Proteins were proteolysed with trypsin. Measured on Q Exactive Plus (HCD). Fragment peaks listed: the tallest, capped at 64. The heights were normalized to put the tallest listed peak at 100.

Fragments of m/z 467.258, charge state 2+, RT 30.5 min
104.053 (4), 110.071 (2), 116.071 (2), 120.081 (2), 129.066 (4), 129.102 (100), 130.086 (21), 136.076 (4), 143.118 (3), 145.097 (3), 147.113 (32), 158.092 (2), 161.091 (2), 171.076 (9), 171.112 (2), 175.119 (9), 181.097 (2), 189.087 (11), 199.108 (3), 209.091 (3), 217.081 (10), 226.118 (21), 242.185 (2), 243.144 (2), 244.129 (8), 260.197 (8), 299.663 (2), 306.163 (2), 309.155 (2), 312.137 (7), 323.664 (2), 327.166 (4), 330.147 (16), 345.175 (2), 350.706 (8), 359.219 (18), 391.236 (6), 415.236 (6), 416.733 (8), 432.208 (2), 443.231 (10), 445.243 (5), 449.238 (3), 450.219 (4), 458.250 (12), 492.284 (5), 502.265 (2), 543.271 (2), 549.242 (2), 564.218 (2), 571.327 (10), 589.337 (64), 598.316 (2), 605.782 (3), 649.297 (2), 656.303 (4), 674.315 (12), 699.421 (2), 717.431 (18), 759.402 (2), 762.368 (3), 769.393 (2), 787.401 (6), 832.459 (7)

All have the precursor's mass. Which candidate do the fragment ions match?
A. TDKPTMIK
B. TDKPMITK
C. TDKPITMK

A, namely TDKPTMIK.

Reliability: 0.99
Fragment annotation: immonium M at 104.053 | y1-H2O at 129.102 | y1-NH3 at 130.086 | y1 at 147.113 | internal-PT-CO at 171.112 | internal-PT-H2O at 181.097 | a2 at 189.087 | internal-PT at 199.108 | b2 at 217.081 | y2-H2O at 242.185 | internal-DK at 244.129 | y2 at 260.197 | internal-PTM-H2O at 312.137 | b3-H2O at 327.166 | internal-PTM at 330.147 | b3 at 345.175 | y6-NH3++ at 350.706 | y6++ at 359.219 | y3 at 391.236 | y7++ at 416.733 | internal-PTMI at 443.231 | p-H2O++ at 458.250 | y4 at 492.284 | b5 at 543.271 | y5-H2O at 571.327 | y5 at 589.337 | b6-H2O at 656.303 | b6 at 674.315 | y6-H2O at 699.421 | y6 at 717.431 | a7 at 759.402 | b7-H2O at 769.393 | b7 at 787.401 | y7 at 832.459